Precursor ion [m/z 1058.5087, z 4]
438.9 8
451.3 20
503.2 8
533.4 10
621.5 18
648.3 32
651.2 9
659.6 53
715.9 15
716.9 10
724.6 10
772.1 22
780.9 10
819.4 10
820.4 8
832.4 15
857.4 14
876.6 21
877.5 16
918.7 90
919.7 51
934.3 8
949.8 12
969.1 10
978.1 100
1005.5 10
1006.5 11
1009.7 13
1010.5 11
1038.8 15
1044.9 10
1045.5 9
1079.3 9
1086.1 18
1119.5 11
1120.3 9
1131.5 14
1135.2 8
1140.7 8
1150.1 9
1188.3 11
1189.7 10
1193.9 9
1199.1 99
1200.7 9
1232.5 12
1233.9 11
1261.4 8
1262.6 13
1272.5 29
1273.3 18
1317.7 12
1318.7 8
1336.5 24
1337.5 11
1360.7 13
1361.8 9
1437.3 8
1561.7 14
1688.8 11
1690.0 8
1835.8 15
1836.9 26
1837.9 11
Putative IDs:
#1 [TMTpro]-EVDPSTGELQSLQM[Oxidation]PESEGPS[Phospho]SLDPSQEGPTGLK[TMTpro] [0.35]
#2 [TMTpro]-EVDPSTGELQSLQM[Oxidation]PES[Phospho]EGPSSLDPSQEGPTGLK[TMTpro] [0.35]
#3 [TMTpro]-EVDPSTGELQSLQM[Oxidation]PESEGPSS[Phospho]LDPSQEGPTGLK[TMTpro] [0.30]
Protein's organism: Mus musculus
Peak labels, assuming the first:
y6++ 438.9
y1 451.3
b2 533.4
y3 621.5
b3 648.3
y10++ 659.6
y5 819.4
b5 832.4
y6 876.6
b14++ 918.7
y7 1005.5
b8 1119.5
b8 isotope 1120.3
y19++ 1150.1
y20-H2O++ 1189.7
y20++ 1199.1
b9 1232.5
y21++ 1272.5
y10 1317.7
y10 isotope 1318.7
y22++ 1336.5
b10 1360.7
b10 isotope 1361.8
b13 1688.8
b14 1835.8

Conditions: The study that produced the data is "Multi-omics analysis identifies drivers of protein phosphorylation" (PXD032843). This sample is of Mus musculus origin. The study asks which genetic factors drive protein phosphorylation across genetically diverse mice. Heart, kidney and liver from one male and one female mouse of each of 58 Collaborative Cross strains were profiled for proteins, phosphopeptides and transcripts. Phosphorylation QTL were mapped and mediation analysis identified kinases and other regulators. Each run is a TMT multiplex of many mice. Enzymatic digestion was performed using Lys-C. Ions fragmented via CID. Fragment m/z values are accurate only to about 0.5.